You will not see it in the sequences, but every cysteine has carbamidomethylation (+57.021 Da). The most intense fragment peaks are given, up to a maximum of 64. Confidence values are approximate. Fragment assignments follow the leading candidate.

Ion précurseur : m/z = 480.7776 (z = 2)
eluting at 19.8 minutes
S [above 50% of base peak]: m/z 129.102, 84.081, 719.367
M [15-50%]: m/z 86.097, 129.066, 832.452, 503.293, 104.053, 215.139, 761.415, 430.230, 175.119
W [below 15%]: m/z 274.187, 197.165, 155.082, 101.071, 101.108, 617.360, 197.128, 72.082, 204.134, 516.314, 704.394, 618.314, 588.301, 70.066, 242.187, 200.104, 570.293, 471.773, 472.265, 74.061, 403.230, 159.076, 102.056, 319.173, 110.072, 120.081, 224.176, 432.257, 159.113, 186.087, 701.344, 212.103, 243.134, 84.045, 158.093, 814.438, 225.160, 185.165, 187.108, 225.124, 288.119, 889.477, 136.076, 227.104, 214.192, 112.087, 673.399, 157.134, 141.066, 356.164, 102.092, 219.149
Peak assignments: 175.12 -> y1 +R, 319.17 -> y3 +GS, 432.26 -> y4 +L, 503.29 -> y5 +A, 719.37 -> y7 +TD, 832.45 -> y8 +L, 242.19 -> b2 +KL, 158.09 -> y1-NH3, 814.44 -> y8-H2O, 224.18 -> b2-H2O, 225.16 -> b2-NH3, 101.11 -> a1, 214.19 -> a2, 471.77 -> parent-H2O++, 472.27 -> parent-NH3++, 288.12 -> TDA internal, 74.06 -> T immonium, 84.08 -> K-NH3 immonium, 86.10 -> L/I immonium, 112.09 -> R-NH3 immonium
Ranked matches:
* KLTDALGSR: 0.99
Theoretical neutral mass: 959.5400 Da
Mass error: +0.7 ppm
Intensity explained: 41%
Cleavages seen: 6 of 8
From protein: Enolase (eno, Q1D401)
Protein positions: 300-308
Precursor neutral mass: 959.541 Da

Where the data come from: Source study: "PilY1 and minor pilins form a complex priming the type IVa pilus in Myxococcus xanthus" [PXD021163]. The sample under study is from Myxococcus xanthus DK 1622. Enzyme: trypsin. Instrument | Q Exactive.